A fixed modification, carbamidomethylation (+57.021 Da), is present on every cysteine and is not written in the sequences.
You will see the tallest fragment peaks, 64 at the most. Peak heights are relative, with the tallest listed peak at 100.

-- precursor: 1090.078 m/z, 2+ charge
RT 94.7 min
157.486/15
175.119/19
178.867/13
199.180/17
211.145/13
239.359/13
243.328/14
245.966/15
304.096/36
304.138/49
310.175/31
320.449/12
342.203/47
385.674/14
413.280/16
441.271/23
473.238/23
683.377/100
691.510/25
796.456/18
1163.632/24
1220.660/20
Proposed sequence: LIDVFQDQGPNGVLPLYYK
How sure: 90%
Modified residues: none | Formula: C103H155N23O29 | Share of listed intensity explained: 57% | Observed mass: 2178.141 Da | Order not shown by the fragments: L1-D3, F5-Q8, P10-V13, P15-L16, Y18-K19
Peak labels:
m/z 683.377: y5
m/z 342.203: b3
m/z 310.175: y2
m/z 1163.632: y10
m/z 473.238: y3
m/z 441.271: b4
m/z 1220.660: y11
m/z 796.456: y6
m/z 199.180: a2
m/z 211.145: internal LP

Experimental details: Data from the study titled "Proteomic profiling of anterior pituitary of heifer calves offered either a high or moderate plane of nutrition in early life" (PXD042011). This sample is of Bos taurus origin. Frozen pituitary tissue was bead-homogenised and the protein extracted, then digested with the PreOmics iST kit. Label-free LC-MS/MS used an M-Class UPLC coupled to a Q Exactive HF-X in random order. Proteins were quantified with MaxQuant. The sample: material: anterior pituitary; time: 21 weeks of age. The digesting enzyme was trypsin. Frag. method: HCD.